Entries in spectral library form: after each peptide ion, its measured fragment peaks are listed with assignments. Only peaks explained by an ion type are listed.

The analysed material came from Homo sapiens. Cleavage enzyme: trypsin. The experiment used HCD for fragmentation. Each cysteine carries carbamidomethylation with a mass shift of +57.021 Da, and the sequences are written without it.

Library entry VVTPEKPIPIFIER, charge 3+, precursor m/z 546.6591
102.0552 / 20 (imm(E))
120.0808 / 39 (imm(F))
171.1489 / 83 (a(2))
175.1187 / 16 (y(1))
199.1437 / 55 (b(2))
328.1498 / 11 (TPE internal)
355.1976 / 19 (PEK internal)
556.8430 / 12 (y(9)^2)
564.3124 / 52 (y(4))
565.3297 / 13 (PEKPI internal)
669.8895 / 17 (y(11)^2)
677.3951 / 14 (y(5))
720.4149 / 30 (y(12)^2)
774.4474 / 47 (y(6))
984.5858 / 100 (y(8))
Match confidence: 99%

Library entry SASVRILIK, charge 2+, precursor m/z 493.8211
129.1022 / 100 (y(1)-H2O)
130.0862 / 71 (y(1)-NH3)
131.0814 / 34 (a(2))
147.1127 / 89 (y(1))
159.0764 / 21 (b(2))
260.1971 / 22 (y(2))
414.7871 / 10 (y(7)^2)
501.2726 / 10 (b(5))
614.3619 / 22 (b(6))
699.4511 / 13 (a(7))
727.4457 / 53 (b(7))
812.5330 / 25 (a(8))
828.5701 / 29 (y(7))
840.5308 / 45 (b(8))
Match confidence: 98%